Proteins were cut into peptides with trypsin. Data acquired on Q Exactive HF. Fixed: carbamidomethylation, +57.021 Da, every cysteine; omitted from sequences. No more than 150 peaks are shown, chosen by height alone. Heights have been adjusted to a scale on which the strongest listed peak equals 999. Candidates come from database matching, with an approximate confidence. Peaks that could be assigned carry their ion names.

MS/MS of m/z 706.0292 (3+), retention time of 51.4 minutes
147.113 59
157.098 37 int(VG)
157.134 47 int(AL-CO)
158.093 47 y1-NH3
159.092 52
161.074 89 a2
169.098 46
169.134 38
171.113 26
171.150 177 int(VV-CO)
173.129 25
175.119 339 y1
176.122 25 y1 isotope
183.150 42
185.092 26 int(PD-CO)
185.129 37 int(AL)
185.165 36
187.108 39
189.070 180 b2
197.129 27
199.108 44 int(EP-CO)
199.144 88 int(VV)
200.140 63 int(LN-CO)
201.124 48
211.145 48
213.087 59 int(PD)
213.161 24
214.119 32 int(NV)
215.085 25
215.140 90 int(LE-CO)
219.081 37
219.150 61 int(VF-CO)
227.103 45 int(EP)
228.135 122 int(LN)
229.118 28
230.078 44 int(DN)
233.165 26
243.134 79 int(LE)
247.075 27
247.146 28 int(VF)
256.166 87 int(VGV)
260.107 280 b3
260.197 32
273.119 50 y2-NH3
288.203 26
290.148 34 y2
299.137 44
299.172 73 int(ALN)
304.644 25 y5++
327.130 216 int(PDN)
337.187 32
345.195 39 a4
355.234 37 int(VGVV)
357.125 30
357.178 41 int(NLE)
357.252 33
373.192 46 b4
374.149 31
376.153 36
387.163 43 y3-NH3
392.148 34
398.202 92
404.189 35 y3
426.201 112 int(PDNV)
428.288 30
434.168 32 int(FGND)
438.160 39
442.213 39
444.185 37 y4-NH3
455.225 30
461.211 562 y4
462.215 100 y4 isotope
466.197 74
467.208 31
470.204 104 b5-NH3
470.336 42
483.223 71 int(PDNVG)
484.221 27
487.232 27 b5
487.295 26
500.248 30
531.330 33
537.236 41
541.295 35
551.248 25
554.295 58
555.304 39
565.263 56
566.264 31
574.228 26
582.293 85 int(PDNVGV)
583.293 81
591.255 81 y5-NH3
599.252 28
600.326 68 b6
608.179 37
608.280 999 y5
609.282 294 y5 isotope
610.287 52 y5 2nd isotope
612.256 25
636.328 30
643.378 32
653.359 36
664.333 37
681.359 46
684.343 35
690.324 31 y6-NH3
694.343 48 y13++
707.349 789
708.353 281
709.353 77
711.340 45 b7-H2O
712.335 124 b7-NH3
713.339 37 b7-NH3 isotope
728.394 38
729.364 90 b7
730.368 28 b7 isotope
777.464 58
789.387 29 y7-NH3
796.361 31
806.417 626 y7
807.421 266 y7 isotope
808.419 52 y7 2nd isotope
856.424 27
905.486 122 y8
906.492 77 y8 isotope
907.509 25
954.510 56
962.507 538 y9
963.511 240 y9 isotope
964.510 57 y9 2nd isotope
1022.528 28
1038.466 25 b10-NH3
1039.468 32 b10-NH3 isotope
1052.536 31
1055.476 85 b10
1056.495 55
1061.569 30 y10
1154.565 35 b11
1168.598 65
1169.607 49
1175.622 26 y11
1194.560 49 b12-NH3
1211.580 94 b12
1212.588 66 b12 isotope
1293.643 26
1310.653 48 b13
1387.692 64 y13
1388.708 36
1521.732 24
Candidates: {"GMALNLEPDNVGVVVFGNDR": 0.99}
Modifications: none; Elemental formula: C91H146N26O30S; Error: +11.3 ppm; Explained intensity: 69%; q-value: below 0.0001